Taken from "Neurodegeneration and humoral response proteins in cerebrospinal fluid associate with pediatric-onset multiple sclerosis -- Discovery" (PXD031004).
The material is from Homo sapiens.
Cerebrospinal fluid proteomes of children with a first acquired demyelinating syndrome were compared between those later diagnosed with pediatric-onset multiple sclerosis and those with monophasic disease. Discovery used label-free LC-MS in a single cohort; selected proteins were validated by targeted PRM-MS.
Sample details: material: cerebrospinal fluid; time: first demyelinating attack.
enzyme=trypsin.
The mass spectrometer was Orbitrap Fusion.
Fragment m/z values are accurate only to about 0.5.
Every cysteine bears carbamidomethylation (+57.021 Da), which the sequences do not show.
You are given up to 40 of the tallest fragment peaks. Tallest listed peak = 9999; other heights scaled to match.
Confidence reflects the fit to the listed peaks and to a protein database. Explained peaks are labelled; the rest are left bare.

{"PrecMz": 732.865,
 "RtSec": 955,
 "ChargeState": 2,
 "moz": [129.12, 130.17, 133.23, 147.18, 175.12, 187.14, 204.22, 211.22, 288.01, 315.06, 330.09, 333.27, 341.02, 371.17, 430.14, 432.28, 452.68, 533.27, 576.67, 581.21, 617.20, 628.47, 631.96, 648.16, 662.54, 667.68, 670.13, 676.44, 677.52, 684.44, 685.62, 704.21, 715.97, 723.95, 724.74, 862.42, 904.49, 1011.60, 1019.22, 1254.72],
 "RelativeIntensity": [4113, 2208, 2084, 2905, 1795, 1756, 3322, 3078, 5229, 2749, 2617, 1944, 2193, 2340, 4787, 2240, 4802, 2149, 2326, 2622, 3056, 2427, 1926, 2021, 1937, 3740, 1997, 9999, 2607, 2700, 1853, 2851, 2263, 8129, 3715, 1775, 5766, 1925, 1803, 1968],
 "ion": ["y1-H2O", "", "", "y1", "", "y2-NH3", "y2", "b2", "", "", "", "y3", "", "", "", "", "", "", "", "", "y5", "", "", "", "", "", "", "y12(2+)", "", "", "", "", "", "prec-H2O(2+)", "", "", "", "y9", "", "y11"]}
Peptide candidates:
1. IPNEGHISHFQ[Deamidated]GK (98%)
PTMs: deamidation on Q11
Calculated mass: 1463.7157 Da
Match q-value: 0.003
Precursor neutral mass: 1463.715 Da
Order not fixed by the main ion series: N3-E4, G5-S8, H9-F10